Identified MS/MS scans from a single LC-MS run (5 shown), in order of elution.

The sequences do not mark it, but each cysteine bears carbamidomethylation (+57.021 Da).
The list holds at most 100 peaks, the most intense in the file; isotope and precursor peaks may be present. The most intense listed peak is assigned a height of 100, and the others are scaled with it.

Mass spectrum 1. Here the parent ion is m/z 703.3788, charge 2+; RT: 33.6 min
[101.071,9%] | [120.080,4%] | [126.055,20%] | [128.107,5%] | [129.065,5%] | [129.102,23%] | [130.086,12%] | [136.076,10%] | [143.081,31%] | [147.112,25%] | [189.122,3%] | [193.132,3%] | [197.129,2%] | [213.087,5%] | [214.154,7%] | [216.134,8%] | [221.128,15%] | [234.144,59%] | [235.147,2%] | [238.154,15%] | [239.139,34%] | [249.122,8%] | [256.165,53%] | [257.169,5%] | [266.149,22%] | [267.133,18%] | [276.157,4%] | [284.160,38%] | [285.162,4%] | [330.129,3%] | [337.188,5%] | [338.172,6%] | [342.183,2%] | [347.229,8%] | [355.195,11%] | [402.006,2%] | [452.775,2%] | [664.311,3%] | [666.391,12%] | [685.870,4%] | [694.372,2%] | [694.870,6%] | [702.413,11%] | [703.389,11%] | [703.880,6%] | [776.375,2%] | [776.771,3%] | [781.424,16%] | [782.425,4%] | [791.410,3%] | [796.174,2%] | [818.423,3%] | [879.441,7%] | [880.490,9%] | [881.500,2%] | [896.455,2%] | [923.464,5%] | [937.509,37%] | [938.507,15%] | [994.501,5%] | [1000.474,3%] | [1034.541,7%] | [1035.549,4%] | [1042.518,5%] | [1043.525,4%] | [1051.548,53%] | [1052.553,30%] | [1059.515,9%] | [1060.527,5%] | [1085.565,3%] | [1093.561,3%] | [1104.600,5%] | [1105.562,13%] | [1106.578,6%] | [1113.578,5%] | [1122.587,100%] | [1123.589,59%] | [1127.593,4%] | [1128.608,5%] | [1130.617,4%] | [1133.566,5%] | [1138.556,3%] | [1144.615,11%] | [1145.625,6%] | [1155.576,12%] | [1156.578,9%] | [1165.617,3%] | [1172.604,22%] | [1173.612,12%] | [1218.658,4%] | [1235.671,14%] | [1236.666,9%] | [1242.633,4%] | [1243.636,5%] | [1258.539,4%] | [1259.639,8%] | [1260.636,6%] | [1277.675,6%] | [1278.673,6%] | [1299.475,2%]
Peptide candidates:
1. (ac)-QLANGVDRYISK (prob. 99%)
Calculated mass: 1404.7361 Da
Error: +4.9 ppm
Ions assigned:
  1122.587 y10
  1123.589 y10 M+1
  234.144 y2
  256.165 a2
  1051.548 y9
  284.160 b2
  937.509 y8
  143.081 a1
  1052.553 y9 M+1
  147.112 y1
  129.102 y1-H2O
  266.149 b2-H2O
  1172.604 b10
  267.133 b2-NH3
  781.424 y6
  938.507 y8 M+1
  1235.671 y11
  1105.562 y10-NH3
  1173.612 b10 M+1
  666.391 y5
  130.086 y1-NH3
  1155.576 b10-NH3
  355.195 b3
  1144.615 a10
  136.076 imm. Y
  1059.515 b9
  1236.666 y11 M+1
  101.071 imm. Q
  880.490 y7
  1156.578 b10-NH3 M+1
  1259.639 b11
  347.229 y3
  216.134 y2-H2O
  1260.636 b11 M+1
  1145.625 a10 M+1
  338.172 b3-NH3
  257.169 a2 M+1
  1060.527 b9 M+1
  337.188 b3-H2O
  285.162 b2 M+1
  782.425 y6 M+1
  235.147 y2 M+1
  694.372 p-H2O(2+)
  881.500 y7 M+1
  896.455 b8

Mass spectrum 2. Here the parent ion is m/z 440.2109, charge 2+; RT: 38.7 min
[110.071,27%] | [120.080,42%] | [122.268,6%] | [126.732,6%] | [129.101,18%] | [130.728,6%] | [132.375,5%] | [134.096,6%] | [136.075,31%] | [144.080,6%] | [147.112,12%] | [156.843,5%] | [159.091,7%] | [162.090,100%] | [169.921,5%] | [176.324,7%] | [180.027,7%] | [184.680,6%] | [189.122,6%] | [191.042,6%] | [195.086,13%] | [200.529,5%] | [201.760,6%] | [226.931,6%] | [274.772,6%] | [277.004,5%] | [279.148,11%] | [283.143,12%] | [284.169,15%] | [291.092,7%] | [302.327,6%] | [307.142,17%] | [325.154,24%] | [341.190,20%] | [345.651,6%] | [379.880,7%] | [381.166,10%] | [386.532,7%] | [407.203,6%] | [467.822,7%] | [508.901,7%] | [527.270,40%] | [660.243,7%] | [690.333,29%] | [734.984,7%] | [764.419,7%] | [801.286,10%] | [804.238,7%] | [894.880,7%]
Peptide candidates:
1. (ac)-FYWGHK (prob. 99%)
Calculated mass: 878.4075 Da
Error: -0.3 ppm
Ions assigned:
  162.090 a1
  120.080 imm. F
  527.270 y4
  136.075 imm. Y
  690.333 y5
  110.071 imm. H
  325.154 a2
  341.190 y3
  129.101 y1-H2O
  284.169 y2
  195.086 internal GH
  147.112 y1
  381.166 internal WGH
  159.091 imm. W

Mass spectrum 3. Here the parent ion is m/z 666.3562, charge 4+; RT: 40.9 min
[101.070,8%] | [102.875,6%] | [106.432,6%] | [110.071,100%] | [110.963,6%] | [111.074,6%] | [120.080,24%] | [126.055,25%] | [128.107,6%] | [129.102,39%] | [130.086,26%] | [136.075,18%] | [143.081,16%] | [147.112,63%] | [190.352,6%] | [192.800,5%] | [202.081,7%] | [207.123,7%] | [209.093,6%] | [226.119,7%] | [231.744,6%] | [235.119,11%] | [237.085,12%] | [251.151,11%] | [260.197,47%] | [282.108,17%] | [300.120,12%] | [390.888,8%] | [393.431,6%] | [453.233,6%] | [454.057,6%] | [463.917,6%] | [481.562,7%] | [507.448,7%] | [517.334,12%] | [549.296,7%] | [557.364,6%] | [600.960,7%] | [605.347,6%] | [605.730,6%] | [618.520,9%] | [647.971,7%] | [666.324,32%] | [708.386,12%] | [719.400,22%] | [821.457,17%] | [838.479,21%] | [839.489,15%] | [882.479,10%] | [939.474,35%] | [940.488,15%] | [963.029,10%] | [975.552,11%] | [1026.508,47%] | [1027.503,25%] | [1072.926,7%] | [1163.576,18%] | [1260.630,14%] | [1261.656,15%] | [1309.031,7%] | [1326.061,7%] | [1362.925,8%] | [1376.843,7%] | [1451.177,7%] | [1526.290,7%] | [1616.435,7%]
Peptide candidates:
1. (ac)-QELGRVIHLSNLPHSGYSDSAVLK (prob. 90%)
Calculated mass: 2661.3875 Da
Error: +3.1 ppm
Ions assigned:
  110.071 imm. H
  147.112 y1
  1026.508 y10
  260.197 y2
  129.102 y1-H2O
  939.474 y9
  130.086 y1-NH3
  1027.503 y10 M+1
  719.400 y7
  838.479 b7
  1163.576 y11
  136.075 imm. Y
  821.457 b7-NH3
  282.108 b2-H2O
  143.081 a1
  839.489 b7 M+1
  1260.630 y12
  300.120 b2
  517.334 y5
  975.552 b8
  235.119 internal PH
  251.151 internal IH
  882.479 b16-NH3(2+)
  101.070 imm. Q
  202.081 internal SN
  207.123 internal PH-CO
  111.074 imm. H M+1

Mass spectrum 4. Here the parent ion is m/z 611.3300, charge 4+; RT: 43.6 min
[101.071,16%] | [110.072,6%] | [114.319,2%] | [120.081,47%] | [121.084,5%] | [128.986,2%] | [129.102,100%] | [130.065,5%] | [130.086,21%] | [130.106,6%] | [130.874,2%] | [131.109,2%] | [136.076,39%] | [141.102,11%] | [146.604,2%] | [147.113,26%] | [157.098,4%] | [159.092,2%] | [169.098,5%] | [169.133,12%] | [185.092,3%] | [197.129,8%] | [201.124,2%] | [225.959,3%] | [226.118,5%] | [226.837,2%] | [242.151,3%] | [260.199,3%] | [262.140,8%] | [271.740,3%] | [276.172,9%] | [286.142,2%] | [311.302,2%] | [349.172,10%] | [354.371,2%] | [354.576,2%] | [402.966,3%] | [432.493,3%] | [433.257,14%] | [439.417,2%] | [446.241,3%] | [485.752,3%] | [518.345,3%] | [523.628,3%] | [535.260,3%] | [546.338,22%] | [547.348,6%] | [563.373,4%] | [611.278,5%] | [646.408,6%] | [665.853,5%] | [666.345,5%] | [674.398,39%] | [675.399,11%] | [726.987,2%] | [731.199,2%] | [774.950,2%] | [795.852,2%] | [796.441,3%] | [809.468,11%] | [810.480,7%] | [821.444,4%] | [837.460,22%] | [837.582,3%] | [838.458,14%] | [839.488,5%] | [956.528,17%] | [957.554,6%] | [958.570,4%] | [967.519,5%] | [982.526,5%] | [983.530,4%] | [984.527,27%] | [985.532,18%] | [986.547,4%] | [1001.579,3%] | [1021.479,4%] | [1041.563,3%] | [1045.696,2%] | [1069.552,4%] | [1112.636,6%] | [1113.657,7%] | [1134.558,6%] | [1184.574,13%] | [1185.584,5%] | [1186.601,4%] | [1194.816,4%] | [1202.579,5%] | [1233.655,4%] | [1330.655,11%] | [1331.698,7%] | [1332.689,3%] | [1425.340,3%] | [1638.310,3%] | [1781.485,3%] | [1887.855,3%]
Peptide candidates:
1. RYLLQYFKPVIDRQSWSDK (prob. 99%)
Calculated mass: 2441.2856 Da
Error: +2.2 ppm
Ions assigned:
  129.102 y1-H2O
  120.081 imm. F
  136.076 imm. Y
  674.398 b5
  984.527 b7
  147.113 y1
  546.338 b4
  837.460 b6
  130.086 y1-NH3
  985.532 b7 M+1
  101.071 imm. Q
  838.458 b6 M+1
  433.257 b3
  169.133 internal PV-CO
  809.468 a6
  675.399 b5 M+1
  1330.655 y11
  349.172 y3
  276.172 internal FK
  197.129 internal PV
  262.140 y2
  1134.558 y9
  130.106 y1-H2O M+1
  1112.636 b8
  646.408 a5
  967.519 b7-NH3
  121.084 imm. F M+1
  665.853 y11(2+)
  1021.479 y8
  242.151 internal LQ
  518.345 a4
  535.260 y4
  159.092 imm. W

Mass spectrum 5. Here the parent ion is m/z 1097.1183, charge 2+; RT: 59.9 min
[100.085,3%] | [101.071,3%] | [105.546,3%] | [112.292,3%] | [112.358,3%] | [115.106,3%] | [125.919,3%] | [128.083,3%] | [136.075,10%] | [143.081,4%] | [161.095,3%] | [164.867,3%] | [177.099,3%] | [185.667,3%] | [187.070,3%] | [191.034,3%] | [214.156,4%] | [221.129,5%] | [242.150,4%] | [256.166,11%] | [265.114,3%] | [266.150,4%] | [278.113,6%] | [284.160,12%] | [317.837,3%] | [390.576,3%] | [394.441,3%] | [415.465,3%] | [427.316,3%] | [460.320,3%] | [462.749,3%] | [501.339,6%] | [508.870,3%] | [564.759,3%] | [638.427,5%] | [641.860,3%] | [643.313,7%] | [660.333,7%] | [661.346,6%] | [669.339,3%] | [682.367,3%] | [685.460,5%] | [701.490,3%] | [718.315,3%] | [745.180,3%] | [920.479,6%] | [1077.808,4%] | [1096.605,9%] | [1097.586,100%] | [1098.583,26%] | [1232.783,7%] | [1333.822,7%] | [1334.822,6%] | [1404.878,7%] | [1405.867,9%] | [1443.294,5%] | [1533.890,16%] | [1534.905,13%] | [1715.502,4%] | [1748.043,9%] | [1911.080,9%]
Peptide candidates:
1. (ac)-QLYNVEATSYALLALLQLK (prob. 90%)
Calculated mass: 2192.2093 Da
Error: +5.8 ppm
Ions assigned:
  1533.890 y14
  1534.905 y14 M+1
  284.160 b2
  256.166 a2
  136.075 imm. Y
  643.313 b5-NH3
  660.333 b5
  501.339 y4
  685.460 y6
  266.150 b2-H2O
  143.081 a1
  101.071 imm. Q

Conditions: organism=Homo sapiens. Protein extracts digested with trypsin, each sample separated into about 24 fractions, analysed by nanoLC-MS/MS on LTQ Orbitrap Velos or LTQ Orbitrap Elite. Proteolysis was carried out with trypsin. Note that fragmentation was by HCD.